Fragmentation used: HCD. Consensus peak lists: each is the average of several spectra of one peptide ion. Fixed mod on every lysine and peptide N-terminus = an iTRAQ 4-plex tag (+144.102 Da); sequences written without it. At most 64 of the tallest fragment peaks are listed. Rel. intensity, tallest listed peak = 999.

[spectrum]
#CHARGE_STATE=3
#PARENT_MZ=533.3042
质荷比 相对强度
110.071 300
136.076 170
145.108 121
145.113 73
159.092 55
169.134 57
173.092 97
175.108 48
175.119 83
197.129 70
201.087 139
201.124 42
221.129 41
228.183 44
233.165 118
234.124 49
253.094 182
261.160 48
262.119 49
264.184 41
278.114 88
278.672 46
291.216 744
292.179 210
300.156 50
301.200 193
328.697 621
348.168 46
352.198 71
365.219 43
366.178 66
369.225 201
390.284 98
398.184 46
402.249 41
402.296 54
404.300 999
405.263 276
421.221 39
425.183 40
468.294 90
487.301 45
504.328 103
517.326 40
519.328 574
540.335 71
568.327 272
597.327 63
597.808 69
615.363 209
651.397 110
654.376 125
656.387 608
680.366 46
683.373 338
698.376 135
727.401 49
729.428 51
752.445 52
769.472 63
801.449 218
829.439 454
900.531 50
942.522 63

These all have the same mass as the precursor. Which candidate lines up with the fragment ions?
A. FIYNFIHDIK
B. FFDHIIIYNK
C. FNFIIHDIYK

Chosen: A (FIYNFIHDIK). b and y ion matches: 13 for A, 5 for B and 2 for C.

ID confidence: 0.99
Explained peaks:
110.071 imm. H
136.076 imm. Y
145.108 cleaved tag
233.165 int. FI-CO
234.124 int. NF-CO
253.094 int. HD
261.160 int. FI
262.119 int. NF
264.184 a1
278.114 int. YN
291.216 y1
292.179 b1
328.697 y4^2+
366.178 int. IHD
404.300 y2
405.263 b2
425.183 int. YNF
519.328 y3
540.335 a3
568.327 b3
597.327 y8^2+
597.808 b8^2+
656.387 y4
752.445 y5-NH3
769.472 y5
801.449 a5
829.439 b5
942.522 b6